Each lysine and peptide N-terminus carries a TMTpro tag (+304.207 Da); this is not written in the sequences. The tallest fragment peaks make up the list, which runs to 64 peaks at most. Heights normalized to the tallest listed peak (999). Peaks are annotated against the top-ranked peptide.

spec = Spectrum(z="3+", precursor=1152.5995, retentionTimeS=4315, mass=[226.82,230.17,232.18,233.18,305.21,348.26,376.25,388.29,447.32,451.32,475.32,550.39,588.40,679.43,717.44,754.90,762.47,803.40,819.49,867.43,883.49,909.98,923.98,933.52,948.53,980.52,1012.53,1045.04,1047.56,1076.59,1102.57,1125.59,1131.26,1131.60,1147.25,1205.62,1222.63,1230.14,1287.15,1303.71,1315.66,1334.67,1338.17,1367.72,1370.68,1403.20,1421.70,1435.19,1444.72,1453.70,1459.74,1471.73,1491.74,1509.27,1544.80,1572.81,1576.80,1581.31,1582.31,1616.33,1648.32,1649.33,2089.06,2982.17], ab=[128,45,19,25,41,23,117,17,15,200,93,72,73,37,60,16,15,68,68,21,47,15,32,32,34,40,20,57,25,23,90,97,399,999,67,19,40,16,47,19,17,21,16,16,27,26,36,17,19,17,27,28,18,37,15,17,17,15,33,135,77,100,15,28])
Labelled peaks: 451.32 -> y1, 550.39 -> y2, 679.43 -> y3, 883.49 -> y5, 1012.53 -> y6, 1367.72 -> y9, 376.25 -> b1, 475.32 -> b2, 588.40 -> b3, 717.44 -> b4, 933.52 -> b6, 1047.56 -> b7, 1205.62 -> b9, 1334.67 -> b10, 803.40 -> b12²⁺, 867.43 -> b13²⁺, 923.98 -> b14²⁺, 980.52 -> b15²⁺, 2089.06 -> b16, 1045.04 -> b16²⁺, 1222.63 -> b19²⁺, 1287.15 -> b20²⁺, 1315.66 -> b21²⁺, 1453.70 -> b23²⁺, 762.47 -> y4-CH4SO, 819.49 -> y5-CH4SO, 948.53 -> y6-CH4SO, 1076.59 -> y7-CH4SO, 1303.71 -> y9-CH4SO, 348.26 -> a1, 447.32 -> a2, 1131.26 -> precursor-CH4SO³⁺, 305.21 -> intact tag, 1131.60 -> precursor-CH4SO³⁺+i
Candidate peptides:
#1 AVIESENSAERDQLLENLQEGM(+15.99)EVK: near certain, 99%
Chemical formula: C133[13C]14H245N35[15N]4O53S; Theoretical neutral mass: 3454.7747 Da; Precursor error: +0.6 ppm; Matched intensity: 70%; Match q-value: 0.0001; Observed mass: 3454.777 Da

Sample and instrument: Proteins were cut into peptides with trypsin. Analysis was carried out on Orbitrap Fusion Lumos.